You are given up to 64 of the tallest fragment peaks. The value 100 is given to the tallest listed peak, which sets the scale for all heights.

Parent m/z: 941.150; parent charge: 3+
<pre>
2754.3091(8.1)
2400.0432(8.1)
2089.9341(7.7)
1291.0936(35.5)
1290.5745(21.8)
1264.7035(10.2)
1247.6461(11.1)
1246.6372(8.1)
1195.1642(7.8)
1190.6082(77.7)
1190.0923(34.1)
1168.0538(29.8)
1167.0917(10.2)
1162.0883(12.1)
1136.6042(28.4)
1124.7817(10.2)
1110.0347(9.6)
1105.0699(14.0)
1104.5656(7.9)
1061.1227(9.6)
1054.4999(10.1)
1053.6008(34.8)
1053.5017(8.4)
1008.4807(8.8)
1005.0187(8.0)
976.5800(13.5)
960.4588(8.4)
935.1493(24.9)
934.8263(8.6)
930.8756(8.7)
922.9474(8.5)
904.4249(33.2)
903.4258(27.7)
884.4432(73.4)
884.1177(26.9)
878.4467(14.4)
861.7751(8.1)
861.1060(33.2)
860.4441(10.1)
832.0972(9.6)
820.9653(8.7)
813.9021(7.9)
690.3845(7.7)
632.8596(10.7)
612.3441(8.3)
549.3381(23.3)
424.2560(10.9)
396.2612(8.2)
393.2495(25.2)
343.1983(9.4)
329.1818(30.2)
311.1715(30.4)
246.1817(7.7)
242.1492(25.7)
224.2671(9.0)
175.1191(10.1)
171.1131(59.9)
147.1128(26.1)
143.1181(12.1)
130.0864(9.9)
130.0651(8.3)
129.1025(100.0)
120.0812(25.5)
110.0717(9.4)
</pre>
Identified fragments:
120.0812: imm F
129.1025: y1-H2O
130.0864: y1-NH3
143.1181: a2
147.1128: y1
171.1131: b2
242.1492: b3
246.1817: y2
311.1715: b4-H2O
329.1818: b4
343.1983: internal-AASI
393.2495: y3
424.2560: b5-H2O
549.3381: y5
632.8596: y12²⁺
860.4441: y24³⁺
884.1177: y25³⁺
884.4432: y16²⁺
922.9474: b17²⁺
934.8263: prec-H2O³⁺
935.1493: prec-NH3³⁺
976.5800: y10
1005.0187: y18²⁺
1053.6008: b11
1104.5656: y20²⁺
1105.0699: y20²⁺ isotope
1136.6042: y11
1190.0923: y22²⁺
1246.6372: y23²⁺
1264.7035: y12
Peptide call: VAASIGNAQKLPMC(cam)DKC(cam)GTGIVGVFVK as its M+1 isotope (0.70); else VAASIGN(deam)AQKLPMC(cam)DKC(cam)GTGIVGVFVK (0.15); else VAASIGNAQ(deam)KLPMC(cam)DKC(cam)GTGIVGVFVK (0.05)
Precursor neutral mass: 2820.428 Da (M+1 peak)

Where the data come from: This one is from Homo sapiens. Sample details: strain: K562; material: cytoplasmic fraction; extract: total protein; method: nanoLC-MS/MS Q Exactive Plus, data-dependent. Proteolysis: trypsin. Note that fragmentation was by HCD.